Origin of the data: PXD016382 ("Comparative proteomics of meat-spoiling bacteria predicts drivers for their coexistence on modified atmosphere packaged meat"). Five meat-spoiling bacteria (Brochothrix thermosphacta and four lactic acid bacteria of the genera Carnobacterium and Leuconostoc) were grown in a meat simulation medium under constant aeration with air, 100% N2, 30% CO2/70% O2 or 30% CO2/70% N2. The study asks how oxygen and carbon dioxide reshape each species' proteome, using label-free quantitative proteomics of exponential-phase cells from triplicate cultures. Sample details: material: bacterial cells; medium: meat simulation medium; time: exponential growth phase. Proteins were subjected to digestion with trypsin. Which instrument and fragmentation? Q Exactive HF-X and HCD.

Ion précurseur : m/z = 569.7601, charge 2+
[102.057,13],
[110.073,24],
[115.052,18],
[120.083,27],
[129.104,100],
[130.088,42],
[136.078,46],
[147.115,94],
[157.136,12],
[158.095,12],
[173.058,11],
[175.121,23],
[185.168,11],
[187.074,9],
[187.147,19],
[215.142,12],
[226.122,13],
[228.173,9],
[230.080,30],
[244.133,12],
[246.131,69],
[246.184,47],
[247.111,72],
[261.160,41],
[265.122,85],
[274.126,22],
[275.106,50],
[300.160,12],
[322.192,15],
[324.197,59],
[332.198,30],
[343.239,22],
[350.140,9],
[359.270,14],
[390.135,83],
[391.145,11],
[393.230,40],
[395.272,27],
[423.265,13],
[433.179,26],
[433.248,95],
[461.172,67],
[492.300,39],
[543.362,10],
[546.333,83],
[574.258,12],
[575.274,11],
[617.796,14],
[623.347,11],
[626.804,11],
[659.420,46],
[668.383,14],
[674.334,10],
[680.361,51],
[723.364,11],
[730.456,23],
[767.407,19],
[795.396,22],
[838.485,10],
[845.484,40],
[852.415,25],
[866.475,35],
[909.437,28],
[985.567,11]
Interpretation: GGDGGDGMVAFR 99%
Elemental formula: C46H71N15O17S
Mass error: +16.1 ppm
Backbone bonds with an ion: 10 of 11
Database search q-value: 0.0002
Measured neutral mass: 1137.506 Da
Residues the ladder does not order: none
Fragment matches: b2+ (115.05), imm F (120.08), y1-NH3+ (158.10), y1+ (175.12), b3+ (230.08), y2+ (322.19), y3+ (393.23), y4+ (492.30), y5+ (623.35), y6+ (680.36), y7+ (795.40), y8+ (852.42), y9+ (909.44)
Probably co-isolated: EYDALITANK, charge 2, m/z 569.30; its peaks: y1+ (147.12), y2+ (261.16), y3+ (332.20), y4+ (433.25), y5+ (546.33), y6+ (659.42), y7+ (730.46), y8+ (845.48)